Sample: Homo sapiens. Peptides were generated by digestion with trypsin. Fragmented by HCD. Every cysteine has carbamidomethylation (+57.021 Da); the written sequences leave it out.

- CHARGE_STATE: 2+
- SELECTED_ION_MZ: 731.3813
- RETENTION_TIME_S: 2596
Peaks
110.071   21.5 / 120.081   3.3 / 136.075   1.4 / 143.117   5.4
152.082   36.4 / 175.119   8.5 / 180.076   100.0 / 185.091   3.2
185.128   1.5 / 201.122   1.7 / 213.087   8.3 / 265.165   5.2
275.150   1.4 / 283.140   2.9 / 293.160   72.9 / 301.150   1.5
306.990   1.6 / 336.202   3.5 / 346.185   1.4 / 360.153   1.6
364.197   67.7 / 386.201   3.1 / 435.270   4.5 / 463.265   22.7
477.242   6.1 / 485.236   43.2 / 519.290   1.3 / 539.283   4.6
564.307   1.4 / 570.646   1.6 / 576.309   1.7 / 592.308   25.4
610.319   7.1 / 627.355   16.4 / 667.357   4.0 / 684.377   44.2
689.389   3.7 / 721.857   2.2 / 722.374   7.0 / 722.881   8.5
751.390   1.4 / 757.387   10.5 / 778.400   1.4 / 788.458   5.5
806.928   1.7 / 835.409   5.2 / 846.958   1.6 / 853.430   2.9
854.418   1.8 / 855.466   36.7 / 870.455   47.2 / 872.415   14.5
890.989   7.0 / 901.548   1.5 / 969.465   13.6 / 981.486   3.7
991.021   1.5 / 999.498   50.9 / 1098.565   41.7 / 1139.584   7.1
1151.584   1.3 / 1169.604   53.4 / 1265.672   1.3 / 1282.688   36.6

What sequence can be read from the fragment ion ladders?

The precursor at m/z 731.3813 with charge 2+ has a neutral mass of 1460.748 Da.

y series | from C-terminus | start H2O + H+ (19.018):
y1 175.119: +156.101 = R
y(n) 627.355: +452.236 = a gap (residues unknown)
y(n) 684.377: +57.022 = G
y(n) 870.455: +186.078 = W
y(n) 999.498: +129.043 = E
y(n) 1098.565: +99.067 = V
y(n) 1169.604: +71.039 = A
y(n) 1282.688: +113.084 = L/I
Gap from the last y ion to MH+: 179.07 = H with the terminal +42.01

b ions, from the N-terminus, starting at a proton (1.007):
b1 180.076: +179.069 = H with the terminal +42.01
b2 293.160: +113.084 = L/I
b3 364.197: +71.037 = A
b4 463.265: +99.068 = V
b5 592.308: +129.043 = E
b7 835.409: +243.101 = a gap consistent with D + Q, or E + N, or G + W

Partial sequence: (+42.01)-HLAVEWG<452.236>R. Leu and Ile weigh the same, so both are written L.

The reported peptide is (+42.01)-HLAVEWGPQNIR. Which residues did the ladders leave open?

The gap of 452.236 is PQNI, calculated 452.238.
The peptide's calculated mass is 1460.752 Da.

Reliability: 0.99
Peak assignments:
- b1, 180.076
- b2, 293.160
- b3, 364.197
- y10, 1169.604
- y8, 999.498
- y7, 870.455
- y6, 684.377
- y9, 1098.565
- y11, 1282.688
- a1, 152.082
- b5, 592.308
- b4, 463.265
- immonium H, 110.071
- y5, 627.355
- y1, 175.119
- prec-H2O^2+i, 722.881
- prec-H2O^2, 722.374
- a2, 265.165
- b7, 835.409
- a4, 435.270
- y6-NH3, 667.357
- y8-H2O, 981.486
- a3, 336.202
- int GPQ, 283.140
- y7-NH3, 853.430
- int LA, 185.128
- b3-H2O, 346.185
- b2-H2O, 275.150
- y10-H2O, 1151.584
- y11-NH3, 1265.672